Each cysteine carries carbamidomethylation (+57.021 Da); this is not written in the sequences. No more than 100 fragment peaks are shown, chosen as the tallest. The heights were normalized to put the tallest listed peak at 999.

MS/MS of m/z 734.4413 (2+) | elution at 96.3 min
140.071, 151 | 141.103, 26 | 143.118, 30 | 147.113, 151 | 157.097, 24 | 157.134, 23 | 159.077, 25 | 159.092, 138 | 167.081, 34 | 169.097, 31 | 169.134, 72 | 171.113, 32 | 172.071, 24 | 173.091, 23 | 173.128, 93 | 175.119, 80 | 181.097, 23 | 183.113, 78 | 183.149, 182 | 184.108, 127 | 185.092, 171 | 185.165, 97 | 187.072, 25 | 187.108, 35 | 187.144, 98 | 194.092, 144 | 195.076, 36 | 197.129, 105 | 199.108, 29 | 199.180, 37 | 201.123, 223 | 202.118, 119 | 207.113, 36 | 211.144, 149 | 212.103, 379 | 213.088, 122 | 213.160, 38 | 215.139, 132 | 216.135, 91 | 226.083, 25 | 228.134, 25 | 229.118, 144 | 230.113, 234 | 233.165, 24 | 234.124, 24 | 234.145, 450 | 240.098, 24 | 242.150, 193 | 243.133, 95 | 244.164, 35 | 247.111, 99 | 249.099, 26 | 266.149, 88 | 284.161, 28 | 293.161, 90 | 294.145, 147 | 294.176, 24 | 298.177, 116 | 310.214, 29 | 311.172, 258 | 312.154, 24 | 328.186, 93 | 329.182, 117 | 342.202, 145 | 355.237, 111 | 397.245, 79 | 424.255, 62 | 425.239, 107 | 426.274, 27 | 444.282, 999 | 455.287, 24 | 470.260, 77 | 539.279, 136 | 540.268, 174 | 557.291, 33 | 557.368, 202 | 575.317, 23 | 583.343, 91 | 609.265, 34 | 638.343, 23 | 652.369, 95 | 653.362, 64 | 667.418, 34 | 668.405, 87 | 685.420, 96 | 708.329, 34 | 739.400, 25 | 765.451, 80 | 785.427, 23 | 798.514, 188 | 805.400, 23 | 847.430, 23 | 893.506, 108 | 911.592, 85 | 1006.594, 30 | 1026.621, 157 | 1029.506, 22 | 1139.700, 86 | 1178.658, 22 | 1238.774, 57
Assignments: 147.113 y1 +K, 234.145 y2 +S, 444.282 y4 +PI, 557.368 y5 +L, 685.420 y6 +Q, 798.514 y7 +L, 911.592 y8 +I, 1026.621 y9 +D, 1139.700 y10 +I, 1238.774 y11 +V, 230.113 b2 +QT, 329.182 b3 +V, 557.291 b5 +ID, 216.135 y2-H2O, 426.274 y4-H2O, 667.418 y6-H2O, 668.405 y6-NH3, 212.103 b2-H2O, 213.088 b2-NH3, 311.172 b3-H2O, 312.154 b3-NH3, 424.255 b4-H2O, 425.239 b4-NH3, 539.279 b5-H2O, 540.268 b5-NH3, 652.369 b6-H2O, 765.451 b7-H2O, 893.506 b8-H2O, 1006.594 b9-H2O, 202.118 a2, 173.128 internal TV-CO, 183.113 internal TV-H2O, 183.149 internal LP-CO, 185.165 internal VI-CO, 201.123 internal TV, 211.144 internal LP, 213.160 internal VI, 229.118 internal ID, 242.150 internal LQ, 298.177 internal PIS, 328.186 internal VID, 342.202 internal IDI, 355.237 internal ILQ, 455.287 internal IDIL, 470.260 internal DILQ
ID: QTVIDILQLPISK
Confidence: secure
Mods: none
Elemental formula: C67H118N16O20
Precursor error: -1.9 ppm
Share of listed intensity explained: 69%
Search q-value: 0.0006
Species: Equus caballus
Observed mass: 1466.868 Da
Order taken from the database: Q1-T2, P10-I11

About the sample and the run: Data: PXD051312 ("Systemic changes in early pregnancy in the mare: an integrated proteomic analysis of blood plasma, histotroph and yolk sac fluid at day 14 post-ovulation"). Source organism: Equus caballus. The study examines systemic proteome changes in early equine pregnancy by comparing blood plasma from pregnant and non-pregnant Thoroughbred mares at day 14 after ovulation. Plasma results were aligned with proteomes of uterine fluid (histotroph) and conceptus yolk sac fluid from 14-day pregnant mares. Plasma lysed in Na2CO3 with inhibitors, sonicated, urea/thiourea denatured, reduced (DTT), alkylated (iodoacetamide), Lys-C/trypsin digested, lipids precipitated with formic acid, desalted; processed in batches of 12; LC-MS/MS on Orbitrap (Exactive Plus / Exploris 480). Proteolysis: trypsin. Spectra were acquired by HCD fragmentation.